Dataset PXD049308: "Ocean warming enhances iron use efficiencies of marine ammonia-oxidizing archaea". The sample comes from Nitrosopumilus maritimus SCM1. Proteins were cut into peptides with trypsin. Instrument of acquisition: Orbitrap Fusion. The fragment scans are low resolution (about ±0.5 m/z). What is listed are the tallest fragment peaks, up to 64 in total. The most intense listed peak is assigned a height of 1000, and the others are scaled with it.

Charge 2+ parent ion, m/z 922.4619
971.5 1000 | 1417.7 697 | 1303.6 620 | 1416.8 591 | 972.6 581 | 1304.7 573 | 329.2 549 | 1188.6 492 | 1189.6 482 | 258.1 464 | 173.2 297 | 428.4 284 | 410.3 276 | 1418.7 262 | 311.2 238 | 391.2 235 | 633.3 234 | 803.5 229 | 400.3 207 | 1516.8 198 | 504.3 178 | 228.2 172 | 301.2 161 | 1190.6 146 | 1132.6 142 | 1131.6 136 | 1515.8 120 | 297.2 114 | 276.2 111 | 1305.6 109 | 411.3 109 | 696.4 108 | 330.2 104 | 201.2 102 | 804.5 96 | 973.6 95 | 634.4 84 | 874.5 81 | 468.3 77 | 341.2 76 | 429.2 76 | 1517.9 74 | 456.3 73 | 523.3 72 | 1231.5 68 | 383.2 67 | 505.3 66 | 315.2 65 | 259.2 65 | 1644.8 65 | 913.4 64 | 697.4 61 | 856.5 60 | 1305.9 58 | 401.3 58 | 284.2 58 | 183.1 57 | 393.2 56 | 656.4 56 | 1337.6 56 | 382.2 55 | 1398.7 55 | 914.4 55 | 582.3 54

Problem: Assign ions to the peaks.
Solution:
276.2 y2 +EK
391.2 y3 +D
504.3 y4 +I
633.3 y5 +E
803.5 y7 +GL
874.5 y8 +A
971.5 y9 +P
1131.6 y10 +C(cam)
1188.6 y11 +G
1303.6 y12 +D
1416.8 y13 +L
1515.8 y14 +V
201.2 b2 +SI
258.1 b3 +G
329.2 b4 +A
428.4 b5 +V
656.4 b7 +LD
1398.7 y13-H2O
183.1 b2-H2O
311.2 b4-H2O
410.3 b5-H2O
523.3 b6-H2O
696.4 b8-NH3
173.2 a2
301.2 a4
400.3 a5
913.4 parent-H2O++
429.2 b5 isotope
505.3 y4 isotope
634.4 y5 isotope
697.4 b8-NH3 isotope
804.5 y7 isotope
972.6 y9 isotope
1304.7 y12 isotope

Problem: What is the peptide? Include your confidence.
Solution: SIGAVLDGC(cam)PAGLEIDEK
Estimated confidence: 0.99